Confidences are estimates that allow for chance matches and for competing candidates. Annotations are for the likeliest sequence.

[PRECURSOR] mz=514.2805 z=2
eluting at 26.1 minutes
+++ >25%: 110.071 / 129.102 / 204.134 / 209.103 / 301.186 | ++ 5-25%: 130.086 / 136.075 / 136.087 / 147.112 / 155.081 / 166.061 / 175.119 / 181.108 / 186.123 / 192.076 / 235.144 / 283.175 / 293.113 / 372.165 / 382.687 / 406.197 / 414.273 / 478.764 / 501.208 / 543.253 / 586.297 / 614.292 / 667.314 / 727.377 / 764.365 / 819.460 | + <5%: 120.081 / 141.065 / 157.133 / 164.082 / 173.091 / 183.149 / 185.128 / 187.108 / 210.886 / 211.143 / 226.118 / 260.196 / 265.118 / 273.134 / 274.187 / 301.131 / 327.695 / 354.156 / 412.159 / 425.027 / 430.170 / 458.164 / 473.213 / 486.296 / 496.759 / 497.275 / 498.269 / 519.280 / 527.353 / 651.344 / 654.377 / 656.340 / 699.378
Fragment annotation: 147.112 is y1 +K | 204.134 is y2 +G | 301.186 is y3 +P | 414.273 is y4 +L | 527.353 is y5 +I | 819.460 is y7 +YE | 478.764 is y8(2+) +H | 209.103 is b2 +AH | 372.165 is b3 +Y | 501.208 is b4 +E | 614.292 is b5 +I | 727.377 is b6 +L | 129.102 is y1-18 | 130.086 is y1-17 | 186.123 is y2-18 | 187.108 is y2-17 | 283.175 is y3-18 | 354.156 is b3-18 | 181.108 is a2 | 473.213 is a4 | 586.297 is a5 | 699.378 is a6 | 155.081 is internal-PG | 183.149 is internal-LP-28 | 211.143 is internal-LP | 265.118 is internal-YE-28 | 273.134 is internal-HY-28 | 293.113 is internal-YE | 301.131 is internal-HY | 406.197 is internal-YEI | 412.159 is internal-HYE-18 | 430.170 is internal-HYE | 519.280 is internal-YEIL | 543.253 is internal-HYEI | 110.071 is Imm-H | 136.075 is Imm-Y
Proposed sequence: AHYEILPGK 0.99
Mods: none; Molecular formula: C48H74N12O13; Calculated mass: 1026.5498 Da; Error: -3.3 ppm; Explained intensity: 79%; Cleavages seen: 8 of 8; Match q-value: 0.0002; Observed mass: 1026.546 Da; Residues the ladder does not order: none

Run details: Enzymatic digestion was performed using trypsin. Spectra from Q Exactive HF.